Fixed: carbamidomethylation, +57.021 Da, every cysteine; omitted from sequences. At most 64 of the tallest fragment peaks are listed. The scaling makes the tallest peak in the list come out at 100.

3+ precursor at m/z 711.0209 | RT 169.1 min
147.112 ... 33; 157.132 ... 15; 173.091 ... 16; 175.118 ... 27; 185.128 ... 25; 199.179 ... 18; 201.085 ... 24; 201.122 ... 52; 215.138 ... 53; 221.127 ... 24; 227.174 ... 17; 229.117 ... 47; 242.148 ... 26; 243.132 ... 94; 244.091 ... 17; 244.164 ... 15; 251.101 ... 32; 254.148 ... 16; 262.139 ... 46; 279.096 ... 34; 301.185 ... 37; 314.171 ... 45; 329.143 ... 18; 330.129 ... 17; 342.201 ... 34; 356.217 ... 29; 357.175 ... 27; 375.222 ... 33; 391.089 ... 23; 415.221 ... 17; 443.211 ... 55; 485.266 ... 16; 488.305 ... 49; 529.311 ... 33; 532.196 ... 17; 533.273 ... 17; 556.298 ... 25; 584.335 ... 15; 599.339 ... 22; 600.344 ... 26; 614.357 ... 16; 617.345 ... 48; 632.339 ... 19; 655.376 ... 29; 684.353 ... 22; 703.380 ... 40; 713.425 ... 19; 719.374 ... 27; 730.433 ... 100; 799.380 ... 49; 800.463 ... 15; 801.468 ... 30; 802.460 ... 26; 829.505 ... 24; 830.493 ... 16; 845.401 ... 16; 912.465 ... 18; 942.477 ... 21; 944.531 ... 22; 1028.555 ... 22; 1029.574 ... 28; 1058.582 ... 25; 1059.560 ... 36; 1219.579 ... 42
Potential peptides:
* IEAELQDICN[Deamidated]DVLELLDK | confident
Modifications: deamidation on N10
Monoisotopic mass: 2130.0402 Da
Mass error: +0.3 ppm
Intensity explained: 61%
Backbone bonds with an ion: 16 of 17
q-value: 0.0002
Fragment matches:
* 147.112 = y1
* 173.091 = int(EA-CO)
* 199.179 = int(LL-CO)
* 201.085 = int(EA)
* 201.122 = int(DI-CO)
* 215.138 = a2
* 227.174 = int(LL)
* 229.117 = int(DI)
* 242.148 = int(LQ)
* 243.132 = b2
* 244.091 = int(QD)
* 262.139 = y2
* 314.171 = b3
* 330.129 = int(EAE)
* 342.201 = int(VLE)
* 356.217 = int(LEL)
* 357.175 = int(LQD)
* 375.222 = y3
* 391.089 = int(CN[Deamidated]D)
* 443.211 = b4
* 488.305 = y4
* 556.298 = b5
* 599.339 = y5-H2O
* 617.345 = y5
* 684.353 = b6
* 730.433 = y6
* 799.380 = b7
* 829.505 = y7
* 912.465 = b8
* 944.531 = y8
* 1059.560 = y9
* 1219.579 = y10

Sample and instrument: The sample was obtained from Mus musculus. The sample: genotype: wild type. Protein digestion was performed with trypsin. Acquisition details: instrument Q Exactive Plus, fragmentation HCD.